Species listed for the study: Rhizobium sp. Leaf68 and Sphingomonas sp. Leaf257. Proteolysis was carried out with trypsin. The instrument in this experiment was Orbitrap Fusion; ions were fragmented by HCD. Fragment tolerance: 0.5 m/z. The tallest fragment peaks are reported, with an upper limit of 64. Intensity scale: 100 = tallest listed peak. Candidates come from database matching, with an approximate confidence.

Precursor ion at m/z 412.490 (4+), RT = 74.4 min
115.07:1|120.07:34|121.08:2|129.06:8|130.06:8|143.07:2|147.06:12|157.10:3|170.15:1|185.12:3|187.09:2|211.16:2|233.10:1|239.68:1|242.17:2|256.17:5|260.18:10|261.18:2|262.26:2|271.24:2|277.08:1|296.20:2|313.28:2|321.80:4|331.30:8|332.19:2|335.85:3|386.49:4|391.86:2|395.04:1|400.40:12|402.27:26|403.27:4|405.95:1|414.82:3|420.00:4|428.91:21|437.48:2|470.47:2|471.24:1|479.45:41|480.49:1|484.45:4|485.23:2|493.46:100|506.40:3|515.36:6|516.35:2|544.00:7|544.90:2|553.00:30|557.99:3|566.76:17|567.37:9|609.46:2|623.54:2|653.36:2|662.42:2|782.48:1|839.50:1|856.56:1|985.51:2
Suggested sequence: RRPLFEGEFIAALK
Chance of being right: 99%
Modified residues: none | Chemical formula: C77H123N21O19 | Calculated mass: 1645.9304 Da | Explained intensity: 62% | Bond coverage: 9 of 13 | Measured neutral mass: 1645.931 Da | Order not shown by the fragments: R1-F5
Fragment matches: immonium F = 120.07, y1-17 = 130.06, y1 = 147.06, y2-18 = 242.17, y2 = 260.18, y3 = 331.30, b5(2+) = 335.85, b6(2+) = 400.40, y4 = 402.27, y4 isotope = 403.27, b7(2+) = 428.91, b8-18(2+) = 484.45, b8(2+) = 493.46, b4-17 = 506.40, y5 = 515.36, y5 isotope = 516.35, b9-18(2+) = 557.99, b9(2+) = 566.76, b5-17 = 653.36, b8 = 985.51